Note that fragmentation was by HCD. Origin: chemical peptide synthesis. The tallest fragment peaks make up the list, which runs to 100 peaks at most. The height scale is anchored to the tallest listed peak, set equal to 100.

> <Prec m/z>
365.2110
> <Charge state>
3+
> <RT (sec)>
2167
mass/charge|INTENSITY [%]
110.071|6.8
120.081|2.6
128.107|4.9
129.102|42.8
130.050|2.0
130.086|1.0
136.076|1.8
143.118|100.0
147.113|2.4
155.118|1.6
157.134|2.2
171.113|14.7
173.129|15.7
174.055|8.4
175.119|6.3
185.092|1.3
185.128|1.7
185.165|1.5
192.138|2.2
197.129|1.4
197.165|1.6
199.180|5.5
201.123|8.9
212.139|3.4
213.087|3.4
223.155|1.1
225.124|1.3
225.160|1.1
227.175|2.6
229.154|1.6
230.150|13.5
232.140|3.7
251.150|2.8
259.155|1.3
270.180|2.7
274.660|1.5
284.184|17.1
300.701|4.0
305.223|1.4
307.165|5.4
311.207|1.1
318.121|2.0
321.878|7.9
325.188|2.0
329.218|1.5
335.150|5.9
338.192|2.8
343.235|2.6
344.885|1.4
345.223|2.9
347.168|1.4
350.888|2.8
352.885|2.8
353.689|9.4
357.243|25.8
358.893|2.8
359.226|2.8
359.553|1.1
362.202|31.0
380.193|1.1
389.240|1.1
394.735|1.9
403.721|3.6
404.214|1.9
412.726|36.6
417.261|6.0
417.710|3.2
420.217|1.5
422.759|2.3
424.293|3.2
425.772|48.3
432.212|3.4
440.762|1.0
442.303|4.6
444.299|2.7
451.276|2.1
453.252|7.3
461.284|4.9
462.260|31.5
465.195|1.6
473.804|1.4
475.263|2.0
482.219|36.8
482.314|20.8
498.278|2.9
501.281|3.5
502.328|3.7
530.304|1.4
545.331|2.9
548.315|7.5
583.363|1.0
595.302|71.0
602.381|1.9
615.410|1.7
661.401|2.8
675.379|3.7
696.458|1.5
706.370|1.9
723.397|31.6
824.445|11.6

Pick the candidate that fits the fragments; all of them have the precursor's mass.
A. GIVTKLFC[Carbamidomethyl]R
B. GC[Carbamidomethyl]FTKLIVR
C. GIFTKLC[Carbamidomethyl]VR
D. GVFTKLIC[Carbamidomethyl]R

GIVTKLFC[Carbamidomethyl]R, option A. The number of matched b and y ions is 11 for A, 1 for B, 3 for C and 2 for D.

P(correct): 99%
Peak labels: 143.12 [a2+]; 595.30 [y4+]; 482.22 [y3+]; 412.73 [y6++]; 723.40 [y5+]; 462.26 [y7++]; 362.20 [y5++]; 173.13 [internal-VT-CO]; 171.11 [b2+]; 230.15 [internal-TK]; 824.45 [y6+]; 353.69 [y5-NH3++]; 201.12 [internal-VT]; 453.25 [y7-H2O++]; 175.12 [y1+]; 335.15 [y2+]; 442.30 [internal-IVTK]; 403.72 [y6-H2O++]; 212.14 [internal-TK-H2O]; 270.18 [b3+]; 120.08 [Imm-F]; 343.24 [internal-TKL]; 318.12 [y2-NH3+]; 706.37 [y5-NH3+]; 404.21 [y6-NH3++]; 465.20 [y3-NH3+]; 329.22 [internal-VTK]; 311.21 [internal-VTK-H2O]